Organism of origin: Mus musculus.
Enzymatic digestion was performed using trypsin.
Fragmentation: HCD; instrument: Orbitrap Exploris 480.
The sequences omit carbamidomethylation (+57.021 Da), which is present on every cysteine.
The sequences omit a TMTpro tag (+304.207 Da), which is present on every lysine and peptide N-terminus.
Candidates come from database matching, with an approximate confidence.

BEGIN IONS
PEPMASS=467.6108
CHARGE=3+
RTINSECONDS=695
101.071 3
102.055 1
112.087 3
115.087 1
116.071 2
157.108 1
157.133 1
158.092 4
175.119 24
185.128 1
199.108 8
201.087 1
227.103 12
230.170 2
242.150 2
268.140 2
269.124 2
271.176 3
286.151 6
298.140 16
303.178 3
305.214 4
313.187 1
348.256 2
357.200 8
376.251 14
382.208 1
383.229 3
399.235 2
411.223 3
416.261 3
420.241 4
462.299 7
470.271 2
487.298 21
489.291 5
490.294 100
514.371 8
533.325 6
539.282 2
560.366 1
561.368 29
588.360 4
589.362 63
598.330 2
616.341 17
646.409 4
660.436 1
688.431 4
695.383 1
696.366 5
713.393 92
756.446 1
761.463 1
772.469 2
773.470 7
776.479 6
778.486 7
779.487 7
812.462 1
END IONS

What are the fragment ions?
y(1) +R 175.119, y(2) +Q 303.178, y(3) +L 416.261, y(4) +A 487.298, y(5) +E 616.341, y(6) +P 713.393, y(6)^2+ 357.200, y(7) +V 812.462, b(1) +A 376.251, b(2) +N 490.294, b(3) +V 589.362, b(4) +V 688.431, y(1)-H2O 157.108, y(1)-NH3 158.092, y(2)-NH3 286.151, y(3)-NH3 399.235, y(4)-NH3 470.271, y(5)-H2O 598.330, y(6)-H2O 695.383, y(6)-NH3 696.366, a(1) 348.256, a(2) 462.299, a(3) 561.368, a(4) 660.436, internal AL-CO 157.133, internal AL 185.128, internal PE-CO 199.108, internal EA 201.087, internal PE 227.103, internal LQ 242.150, internal PEA 298.140, internal NVV 313.187, internal PEAL 411.223, internal PEALQ 539.282, immonium Q 101.071, immonium E 102.055, immonium R-NH3 112.087, whole tag 305.214

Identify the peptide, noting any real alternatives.
ANVVPEALQR - near certain, 99%

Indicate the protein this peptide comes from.
[F-actin]-monooxygenase MICAL1 (Mical1, Q8VDP3), residues 323 to 332.

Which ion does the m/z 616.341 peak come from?
At m/z 616.341: y(5), corresponding to the last 5 residues (EALQR), charge 1+.

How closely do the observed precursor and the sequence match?
The theoretical value, m/z 467.6109, yields a relative error of -0.2 ppm.